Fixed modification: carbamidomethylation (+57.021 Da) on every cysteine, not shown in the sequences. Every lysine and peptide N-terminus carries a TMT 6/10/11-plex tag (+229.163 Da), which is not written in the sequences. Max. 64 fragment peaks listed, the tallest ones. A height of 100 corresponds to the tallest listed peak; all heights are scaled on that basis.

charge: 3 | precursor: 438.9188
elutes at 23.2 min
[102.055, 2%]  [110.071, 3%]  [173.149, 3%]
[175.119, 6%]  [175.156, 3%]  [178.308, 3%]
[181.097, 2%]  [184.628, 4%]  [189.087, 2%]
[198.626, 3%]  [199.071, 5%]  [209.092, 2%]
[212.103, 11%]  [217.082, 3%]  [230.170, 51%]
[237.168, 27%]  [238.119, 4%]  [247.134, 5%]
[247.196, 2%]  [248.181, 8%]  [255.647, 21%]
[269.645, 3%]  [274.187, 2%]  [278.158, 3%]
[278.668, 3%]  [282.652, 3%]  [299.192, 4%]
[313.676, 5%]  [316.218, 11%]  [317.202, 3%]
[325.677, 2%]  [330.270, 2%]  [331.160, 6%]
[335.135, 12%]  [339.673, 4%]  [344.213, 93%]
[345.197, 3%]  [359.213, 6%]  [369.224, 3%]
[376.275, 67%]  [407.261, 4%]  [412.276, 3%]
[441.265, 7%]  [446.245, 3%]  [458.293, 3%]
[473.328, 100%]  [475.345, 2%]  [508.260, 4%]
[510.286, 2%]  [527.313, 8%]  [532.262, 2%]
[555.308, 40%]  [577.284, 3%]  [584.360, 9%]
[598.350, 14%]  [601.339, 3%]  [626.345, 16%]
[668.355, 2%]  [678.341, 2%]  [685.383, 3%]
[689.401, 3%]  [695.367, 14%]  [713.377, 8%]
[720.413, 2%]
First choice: NPNASEPK (prob. 99%)
Precursor error: +0.0 ppm
Backbone bonds with an ion: 7 of 7
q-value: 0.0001
Taxon: Mus musculus
Observed mass: 1313.735 Da
Residues whose order the peaks leave open: none
Peak labels: {"E immonium": 102.055, "int(SE-CO)": 189.087, "int(SE-H2O)": 199.071, "int(PN)": 212.103, "int(SE)": 217.082, "cleaved tag": 230.170, "y2(2+)": 237.168, "a1": 316.218, "b1": 344.213, "y1": 376.275, "b2": 441.265, "y2": 473.328, "a3": 527.313, "b3": 555.308, "y3-H2O": 584.360, "a4": 598.350, "b4": 626.345, "a5": 685.383, "y4": 689.401, "b5-H2O": 695.367, "b5": 713.377}

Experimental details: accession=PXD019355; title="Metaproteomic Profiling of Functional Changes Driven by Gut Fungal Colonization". The biological material was derived from Mus musculus. Sample details: material: jejunal tissue. Proteins were proteolysed with trypsin. The instrument in this experiment was Orbitrap Fusion Lumos; ions were fragmented by HCD.